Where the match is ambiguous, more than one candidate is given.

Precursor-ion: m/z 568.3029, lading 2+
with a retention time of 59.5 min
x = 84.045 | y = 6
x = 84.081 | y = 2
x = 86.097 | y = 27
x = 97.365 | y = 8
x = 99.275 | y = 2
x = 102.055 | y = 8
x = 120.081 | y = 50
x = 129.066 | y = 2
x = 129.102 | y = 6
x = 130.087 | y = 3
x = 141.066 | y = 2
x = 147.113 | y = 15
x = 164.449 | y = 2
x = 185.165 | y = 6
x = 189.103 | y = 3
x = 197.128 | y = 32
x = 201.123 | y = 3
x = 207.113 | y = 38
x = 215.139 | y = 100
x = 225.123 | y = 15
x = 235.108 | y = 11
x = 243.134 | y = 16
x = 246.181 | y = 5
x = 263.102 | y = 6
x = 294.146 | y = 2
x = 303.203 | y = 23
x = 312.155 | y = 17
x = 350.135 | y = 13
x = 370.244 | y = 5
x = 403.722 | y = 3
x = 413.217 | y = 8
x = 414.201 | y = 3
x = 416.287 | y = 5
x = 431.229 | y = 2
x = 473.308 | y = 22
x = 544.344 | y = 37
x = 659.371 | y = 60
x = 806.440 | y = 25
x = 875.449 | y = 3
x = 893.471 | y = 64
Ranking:
* ELSFDAGLGVK [99%]
Molecular formula: C51H82N12O17 | Matched intensity: 88% | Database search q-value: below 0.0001 | Protein match: MltA-interacting MipA family protein (Pden_1748, A1B2V1) | Residues: 27-37 | Observed mass: 1134.591 Da | Residues whose order the peaks leave open: E1-L2
Annotation: 84.05 -> E-H2O immonium, 84.08 -> K-NH3 immonium, 86.10 -> L/I immonium, 102.06 -> a1+, 120.08 -> F immonium, 129.07 -> int. AG, 129.10 -> y1-H2O+, 130.09 -> y1-NH3+, 147.11 -> y1+, 201.12 -> int. LS, 207.11 -> int. SF-CO, 215.14 -> a2+, 225.12 -> b2-H2O+, 235.11 -> int. SF, 243.13 -> b2+, 246.18 -> y2+, 263.10 -> int. FD, 303.20 -> y3+, 312.16 -> b3-H2O+, 350.14 -> int. SFD, 403.72 -> y8++, 416.29 -> y4+, 473.31 -> y5+, 544.34 -> y6+, 659.37 -> y7+, 806.44 -> y8+, 893.47 -> y9+

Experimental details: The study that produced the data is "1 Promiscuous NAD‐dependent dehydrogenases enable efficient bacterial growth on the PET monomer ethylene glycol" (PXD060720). Organism: Paracoccus denitrificans SD1. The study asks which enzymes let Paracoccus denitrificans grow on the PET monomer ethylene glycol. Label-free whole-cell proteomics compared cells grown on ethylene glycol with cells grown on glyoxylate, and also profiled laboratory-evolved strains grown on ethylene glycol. Conditions of this sample: material: cells. enzyme=trypsin. Peptides were fragmented with HCD and the spectra were recorded on Orbitrap Exploris 480.